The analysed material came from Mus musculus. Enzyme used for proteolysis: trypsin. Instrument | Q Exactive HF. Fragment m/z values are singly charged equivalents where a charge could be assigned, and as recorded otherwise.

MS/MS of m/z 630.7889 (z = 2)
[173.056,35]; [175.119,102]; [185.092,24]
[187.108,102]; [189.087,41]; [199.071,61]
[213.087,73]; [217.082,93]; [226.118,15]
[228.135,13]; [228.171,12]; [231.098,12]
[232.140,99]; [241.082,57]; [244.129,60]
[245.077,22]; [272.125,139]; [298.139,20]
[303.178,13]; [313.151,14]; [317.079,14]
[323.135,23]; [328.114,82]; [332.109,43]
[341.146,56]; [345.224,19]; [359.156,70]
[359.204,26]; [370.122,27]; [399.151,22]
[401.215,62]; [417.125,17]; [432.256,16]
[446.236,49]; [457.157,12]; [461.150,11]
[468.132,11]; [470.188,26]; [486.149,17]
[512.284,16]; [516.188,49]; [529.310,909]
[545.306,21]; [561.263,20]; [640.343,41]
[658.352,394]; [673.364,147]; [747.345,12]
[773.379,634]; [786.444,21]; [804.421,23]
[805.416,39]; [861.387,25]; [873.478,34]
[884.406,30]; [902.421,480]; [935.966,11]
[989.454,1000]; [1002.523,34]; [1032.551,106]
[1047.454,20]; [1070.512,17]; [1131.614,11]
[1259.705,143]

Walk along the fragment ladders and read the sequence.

Precursor record: m/z 630.7889 | charge 2+ | neutral mass 1259.563 Da.

y ions: C-terminus first, starting mass water plus a proton (19.018):
y1 175.119: +156.101 = R
y2 232.140: +57.021 = G
y3 345.224: +113.084 = L/I
y4 432.256: +87.032 = S
y5 529.310: +97.054 = P
y6 658.352: +129.042 = E
y7 773.379: +115.027 = D
y8 902.421: +129.042 = E
y9 989.454: +87.033 = S
What remains between the final y ion and the whole peptide (MH+)? 271.12 = a gap (could be D + R, in either order)

b series from the N-terminal end, starting value H+ (1.007):
b2 173.056: +172.049 = a gap (could be D + G, in either order)
b3 272.125: +99.069 = V
b4 359.156: +87.031 = S

Together the steps give [gap 172.049]VSEDEPSLGR, with each open stretch written as its mass. Each L may be isoleucine.

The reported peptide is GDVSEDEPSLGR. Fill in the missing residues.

- GD: calculated 172.048, observed 172.049
Whole peptide: calculated 1259.563 Da, measured 1259.563.

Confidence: high
Peak assignments: 173.056 -> b2, 175.119 -> y1, 185.092 -> PS internal, 187.108 -> VS internal, 189.087 -> SE-CO internal, 199.071 -> SE-H2O internal, 217.082 -> SE internal, 232.140 -> y2, 244.129 -> a3, 245.077 -> ED internal, 272.125 -> b3, 332.109 -> SED internal, 341.146 -> b4-H2O, 345.224 -> y3, 359.156 -> b4, 432.256 -> y4, 461.150 -> SEDE internal, 470.188 -> b5-H2O, 512.284 -> y5-NH3, 529.310 -> y5, 640.343 -> y6-H2O, 658.352 -> y6, 773.379 -> y7, 884.406 -> y8-H2O, 902.421 -> y8, 989.454 -> y9, 1070.512 -> y10-H2O